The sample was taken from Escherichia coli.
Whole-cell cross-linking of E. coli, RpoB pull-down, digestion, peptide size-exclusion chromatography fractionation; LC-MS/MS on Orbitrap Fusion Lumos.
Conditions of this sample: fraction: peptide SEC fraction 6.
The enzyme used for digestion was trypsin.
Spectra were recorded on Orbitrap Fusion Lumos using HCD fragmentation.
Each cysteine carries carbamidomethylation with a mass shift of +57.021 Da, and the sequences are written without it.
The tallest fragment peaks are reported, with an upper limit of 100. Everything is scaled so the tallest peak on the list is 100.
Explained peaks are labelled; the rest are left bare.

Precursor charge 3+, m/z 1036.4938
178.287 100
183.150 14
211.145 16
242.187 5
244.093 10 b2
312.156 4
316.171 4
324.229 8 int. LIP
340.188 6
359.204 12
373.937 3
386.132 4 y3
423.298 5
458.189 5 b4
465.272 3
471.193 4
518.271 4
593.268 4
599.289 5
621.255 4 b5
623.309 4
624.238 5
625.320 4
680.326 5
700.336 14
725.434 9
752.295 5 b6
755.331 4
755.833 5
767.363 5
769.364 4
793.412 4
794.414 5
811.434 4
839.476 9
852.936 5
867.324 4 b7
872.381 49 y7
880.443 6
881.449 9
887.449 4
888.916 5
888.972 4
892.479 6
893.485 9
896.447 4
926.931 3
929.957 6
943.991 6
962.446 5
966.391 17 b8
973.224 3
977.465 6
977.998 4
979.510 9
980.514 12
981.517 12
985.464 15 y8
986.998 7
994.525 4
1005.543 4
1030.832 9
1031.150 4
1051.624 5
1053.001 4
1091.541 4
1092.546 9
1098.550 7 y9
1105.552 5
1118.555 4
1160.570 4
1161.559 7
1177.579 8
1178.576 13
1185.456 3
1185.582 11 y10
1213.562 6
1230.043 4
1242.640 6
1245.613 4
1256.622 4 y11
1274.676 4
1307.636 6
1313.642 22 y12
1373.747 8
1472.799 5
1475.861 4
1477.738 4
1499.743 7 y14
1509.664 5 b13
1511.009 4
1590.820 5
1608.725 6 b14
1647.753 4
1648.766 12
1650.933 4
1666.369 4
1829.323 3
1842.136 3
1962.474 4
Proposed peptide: DQVDYMDVSTQQVVSVGASLIPFLEHDD (secure)
Mods: none; Error: +5.0 ppm; Matched intensity: 24%; Bond coverage: 15 of 27; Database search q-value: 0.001; Protein's organism: Escherichia coli; Neutral mass: 3106.460 Da; Termini: one end was not made by the enzyme; Residues whose order the peaks leave open: D1-Q2, V3-D4, S9-V13, S15-V16, P22-E25, H26-D28